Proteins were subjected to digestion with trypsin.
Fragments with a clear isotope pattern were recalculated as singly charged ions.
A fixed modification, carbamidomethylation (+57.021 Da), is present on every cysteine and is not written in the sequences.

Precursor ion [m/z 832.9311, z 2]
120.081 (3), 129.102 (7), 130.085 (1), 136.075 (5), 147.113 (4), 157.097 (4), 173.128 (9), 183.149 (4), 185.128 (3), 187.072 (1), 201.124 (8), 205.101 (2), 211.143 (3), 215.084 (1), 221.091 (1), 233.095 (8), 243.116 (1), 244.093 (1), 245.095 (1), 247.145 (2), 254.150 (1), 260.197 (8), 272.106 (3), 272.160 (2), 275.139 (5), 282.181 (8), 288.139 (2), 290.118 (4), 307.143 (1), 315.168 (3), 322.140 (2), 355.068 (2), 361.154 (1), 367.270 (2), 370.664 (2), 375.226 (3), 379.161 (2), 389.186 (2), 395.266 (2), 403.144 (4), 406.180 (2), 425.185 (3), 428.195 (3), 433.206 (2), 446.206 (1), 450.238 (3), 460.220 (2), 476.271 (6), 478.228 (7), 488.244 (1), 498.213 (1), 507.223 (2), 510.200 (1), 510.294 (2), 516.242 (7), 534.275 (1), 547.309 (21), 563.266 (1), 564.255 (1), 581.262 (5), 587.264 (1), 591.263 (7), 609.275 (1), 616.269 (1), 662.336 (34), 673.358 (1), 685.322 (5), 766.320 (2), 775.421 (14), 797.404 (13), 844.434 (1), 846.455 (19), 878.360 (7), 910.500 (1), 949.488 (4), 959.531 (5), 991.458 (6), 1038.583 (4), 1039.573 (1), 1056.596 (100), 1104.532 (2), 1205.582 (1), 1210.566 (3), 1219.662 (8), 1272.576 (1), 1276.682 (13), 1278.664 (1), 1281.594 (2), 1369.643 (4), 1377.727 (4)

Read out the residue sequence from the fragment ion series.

For precursor m/z 832.9311 and charge 2+: neutral mass 1663.848 Da.

For the y series, read from the C-terminus and start from water plus a proton (19.018):
y1 147.113: +128.095 = K
y2 260.197: +113.084 = L/I
y3 375.226: +115.029 = D
y4 476.271: +101.045 = T
y5 547.309: +71.038 = A
y6 662.336: +115.027 = a gap consistent with D
y7 775.421: +113.085 = L/I
y8 846.455: +71.034 = A
y9 959.531: +113.076 = L/I
y10 1056.596: +97.065 = P
y11 1219.662: +163.066 = Y
y12 1276.682: +57.020 = G
y13 1377.727: +101.045 = T
What is left from the last y ion to MH+: 287.13 = a gap that may be M + R, or T + W (this step gives no order)

b ladder from the N-terminus, baseline proton = 1.007:
b? 157.097: +156.090 = a gap that may be R, or G + V (this step gives no order)
b? 288.139: +131.042 = M
b? 389.186: +101.047 = T
b? 446.206: +57.020 = G
b? 609.275: +163.069 = Y

These steps get as far as [156.090 Da]MTGYPLAL[115.027 Da]ATDLK, leaving the gaps open. Leu and Ile weigh the same, so both are written L.

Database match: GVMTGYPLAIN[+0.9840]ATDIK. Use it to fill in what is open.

- GV: calculated 156.090, observed 156.090
- N[+0.9840]: calculated 115.027, observed 115.027
Peptide mass: 1663.849 Da (calculated).

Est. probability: 0.99
Peak assignments:
  129.102 a2
  130.085 y1-NH3
  136.075 imm Y
  147.113 y1
  157.097 b2
  183.149 int(PL-CO)
  185.128 int(LA)
  187.072 int(N[+0.9840]A)
  205.101 int(MT-CO)
  211.143 int(PL)
  215.084 int(MT-H2O)
  221.091 int(GY)
  233.095 int(MT)
  260.197 y2
  272.106 int(MTG-H2O)
  282.181 int(PLA)
  288.139 b3
  290.118 int(MTG)
  322.140 int(TGY)
  375.226 y3
  389.186 b4
  395.266 int(PLAI)
  403.144 int(N[+0.9840]ATD)
  428.195 b5-H2O
  446.206 b5
  476.271 y4
  510.294 int(PLAIN[+0.9840])
  547.309 y5
  591.263 b6-H2O
  609.275 b6
  662.336 y6
  775.421 y7
  846.455 y8
  959.531 y9
  1038.583 y10-H2O
  1039.573 y10-NH3
  1056.596 y10
  1219.662 y11
  1276.682 y12
  1377.727 y13